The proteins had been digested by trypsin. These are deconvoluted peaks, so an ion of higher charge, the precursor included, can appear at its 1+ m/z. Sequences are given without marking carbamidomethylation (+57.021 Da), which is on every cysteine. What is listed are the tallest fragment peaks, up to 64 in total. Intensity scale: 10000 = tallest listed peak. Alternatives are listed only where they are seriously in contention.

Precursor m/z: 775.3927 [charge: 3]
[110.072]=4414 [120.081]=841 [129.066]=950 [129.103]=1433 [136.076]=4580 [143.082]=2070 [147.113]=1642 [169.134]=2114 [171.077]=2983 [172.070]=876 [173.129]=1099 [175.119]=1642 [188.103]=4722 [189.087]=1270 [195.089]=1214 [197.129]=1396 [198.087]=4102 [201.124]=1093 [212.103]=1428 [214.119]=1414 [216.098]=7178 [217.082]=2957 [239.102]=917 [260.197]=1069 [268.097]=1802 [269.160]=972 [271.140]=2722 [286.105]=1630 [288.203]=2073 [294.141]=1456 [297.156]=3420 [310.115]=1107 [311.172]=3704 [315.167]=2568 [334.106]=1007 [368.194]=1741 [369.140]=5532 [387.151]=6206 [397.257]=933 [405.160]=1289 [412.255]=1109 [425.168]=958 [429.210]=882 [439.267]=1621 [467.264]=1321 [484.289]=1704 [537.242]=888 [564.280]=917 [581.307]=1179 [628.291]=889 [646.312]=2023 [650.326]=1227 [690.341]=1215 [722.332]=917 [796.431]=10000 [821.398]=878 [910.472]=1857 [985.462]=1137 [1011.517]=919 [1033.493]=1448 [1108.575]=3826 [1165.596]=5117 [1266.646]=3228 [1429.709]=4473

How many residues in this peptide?
Its length is 22 residues.

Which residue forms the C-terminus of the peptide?
Residue: lysine (K).

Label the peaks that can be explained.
[(147.113, "y1"), (260.197, "y2"), (397.257, "y3"), (484.289, "y4"), (796.431, "y7"), (910.472, "y8"), (1011.517, "y9"), (1108.575, "y10"), (1165.596, "y11"), (1266.646, "y12"), (1429.709, "y13"), (216.098, "b2"), (315.167, "b3"), (429.210, "b4"), (129.103, "y1-H2O"), (467.264, "y4-NH3"), (198.087, "b2-H2O"), (297.156, "b3-H2O"), (188.103, "a2"), (169.134, "int. PV-CO"), (172.070, "int. NG"), (173.129, "int. TV-CO"), (197.129, "int. PV"), (201.124, "int. TV"), (212.103, "int. NP"), (214.119, "int. VN"), (271.140, "int. VNG"), (311.172, "int. VNP"), (368.194, "int. PVNG"), (537.242, "int. PSQSH"), (650.326, "int. PSQSHI"), (110.072, "imm. H"), (136.076, "imm. Y")]

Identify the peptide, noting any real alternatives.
{"NTVNPVNGVYTGPTNPSQSHIK": "very strong, 99%"}

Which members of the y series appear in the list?
y1, y2, y3, y4, y7, y8, y9, y10, y11, y12 and y13.

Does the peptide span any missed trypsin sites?
No site was missed.

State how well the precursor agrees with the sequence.
The computed m/z is 775.3925; the error is therefore +0.3 ppm.